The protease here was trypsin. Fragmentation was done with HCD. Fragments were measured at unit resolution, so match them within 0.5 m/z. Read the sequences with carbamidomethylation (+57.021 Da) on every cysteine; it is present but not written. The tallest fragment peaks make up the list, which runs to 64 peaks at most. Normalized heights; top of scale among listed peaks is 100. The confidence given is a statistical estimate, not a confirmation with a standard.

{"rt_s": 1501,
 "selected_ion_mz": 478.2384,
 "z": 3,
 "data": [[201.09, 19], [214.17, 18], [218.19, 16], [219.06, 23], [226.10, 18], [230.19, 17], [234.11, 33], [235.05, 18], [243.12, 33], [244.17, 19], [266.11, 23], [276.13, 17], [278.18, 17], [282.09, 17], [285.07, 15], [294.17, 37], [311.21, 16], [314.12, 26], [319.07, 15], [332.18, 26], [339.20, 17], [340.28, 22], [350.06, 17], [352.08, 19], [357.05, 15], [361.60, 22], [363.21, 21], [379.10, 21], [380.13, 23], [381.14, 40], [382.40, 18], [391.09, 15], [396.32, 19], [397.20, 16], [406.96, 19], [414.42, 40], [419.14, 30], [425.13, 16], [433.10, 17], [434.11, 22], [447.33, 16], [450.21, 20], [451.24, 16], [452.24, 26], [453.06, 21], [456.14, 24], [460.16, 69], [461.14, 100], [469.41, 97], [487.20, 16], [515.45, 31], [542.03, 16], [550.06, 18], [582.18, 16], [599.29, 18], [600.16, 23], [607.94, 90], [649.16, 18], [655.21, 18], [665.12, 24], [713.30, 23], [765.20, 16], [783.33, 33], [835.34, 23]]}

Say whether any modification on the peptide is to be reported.
No modification to report.

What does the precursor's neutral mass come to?
First m/z − 1.00728, then × 3: 1431.693 Da.

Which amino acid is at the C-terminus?
Lysine, written K.

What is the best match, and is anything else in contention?
  SMGQGHAVFVNASK (98%)

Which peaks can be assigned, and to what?
y2+ (234.11); y4+ (419.14); y8+ (835.34); y10++ (515.45); y12++ (607.94); b2+ (219.06); b3+ (276.13); b5+ (461.14); b12++ (600.16); a5+ (433.10)